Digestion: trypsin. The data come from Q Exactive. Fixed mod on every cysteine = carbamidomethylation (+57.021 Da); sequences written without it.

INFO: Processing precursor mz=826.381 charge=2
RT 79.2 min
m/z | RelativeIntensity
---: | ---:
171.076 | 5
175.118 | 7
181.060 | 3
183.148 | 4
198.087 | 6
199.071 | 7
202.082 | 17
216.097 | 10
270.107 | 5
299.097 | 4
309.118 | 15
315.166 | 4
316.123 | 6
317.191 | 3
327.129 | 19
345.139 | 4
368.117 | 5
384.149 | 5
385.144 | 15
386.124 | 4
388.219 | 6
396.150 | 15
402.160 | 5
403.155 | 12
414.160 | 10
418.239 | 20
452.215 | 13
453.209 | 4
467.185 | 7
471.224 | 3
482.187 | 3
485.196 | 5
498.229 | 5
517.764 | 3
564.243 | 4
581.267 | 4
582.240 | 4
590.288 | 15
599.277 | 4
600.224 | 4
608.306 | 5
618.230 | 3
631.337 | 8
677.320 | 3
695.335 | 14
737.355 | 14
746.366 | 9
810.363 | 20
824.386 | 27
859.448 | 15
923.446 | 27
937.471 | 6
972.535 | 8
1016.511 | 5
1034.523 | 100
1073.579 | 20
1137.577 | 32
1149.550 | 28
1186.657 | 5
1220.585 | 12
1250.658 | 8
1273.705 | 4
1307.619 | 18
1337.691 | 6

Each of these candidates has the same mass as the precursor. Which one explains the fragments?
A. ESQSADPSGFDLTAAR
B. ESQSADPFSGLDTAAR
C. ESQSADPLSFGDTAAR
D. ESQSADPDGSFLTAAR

Answer: C
Matched ions (b and y): 11 for A, 11 for B, 14 for C and 11 for D.

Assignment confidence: confident, 99%
Fragment ions: 175.12 is y1; 317.19 is y3; 418.24 is y4; 590.29 is y6; 737.36 is y7; 824.39 is y8; 937.47 is y9; 1034.52 is y10; 517.76 is y10^2+; 1149.55 is y11; 1220.59 is y12; 1307.62 is y13; 345.14 is b3; 618.23 is b6; 1016.51 is y10-H2O; 199.07 is b2-H2O; 327.13 is b3-H2O; 414.16 is b4-H2O; 485.20 is b5-H2O; 600.22 is b6-H2O; 810.36 is b8-H2O; 198.09 is int. SQ-H2O; 216.10 is int. SQ; 402.16 is int. QSAD